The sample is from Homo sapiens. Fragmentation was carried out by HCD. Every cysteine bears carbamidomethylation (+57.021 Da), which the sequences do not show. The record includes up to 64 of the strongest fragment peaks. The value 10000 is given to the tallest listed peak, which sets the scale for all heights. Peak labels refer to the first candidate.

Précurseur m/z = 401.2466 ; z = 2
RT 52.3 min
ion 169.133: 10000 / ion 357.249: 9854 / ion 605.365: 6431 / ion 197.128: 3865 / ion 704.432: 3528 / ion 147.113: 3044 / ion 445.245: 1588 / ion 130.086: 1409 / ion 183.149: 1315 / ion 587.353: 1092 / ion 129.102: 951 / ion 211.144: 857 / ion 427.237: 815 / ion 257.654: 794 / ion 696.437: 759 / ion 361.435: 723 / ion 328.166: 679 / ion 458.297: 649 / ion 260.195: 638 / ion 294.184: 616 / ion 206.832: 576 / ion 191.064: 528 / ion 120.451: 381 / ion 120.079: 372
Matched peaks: {"120.079": "imm(F)", "129.102": "y1-H2O", "130.086": "y1-NH3", "147.113": "y1", "169.133": "a2", "183.149": "internal PI-CO", "197.128": "b2", "211.144": "internal PI", "260.195": "y2", "294.184": "y5-H2O^2+", "357.249": "y3", "427.237": "b4-H2O", "445.245": "b4", "458.297": "y4", "587.353": "y5-H2O", "605.365": "y5", "704.432": "y6"}
Likeliest peptide: PVFTPIK
Assignment confidence: confident
Next best: none in contention
Modifications: none | Chemical formula: C40H64N8O9 | Calculated mass: 800.4796 Da | Explained intensity: 91% | Cleavages seen: 6 of 6 | Protein match: Glycolipid transfer protein (GLTP, Q9NZD2) | Protein positions: 40-46 | Species: Homo sapiens | Order not shown by the fragments: none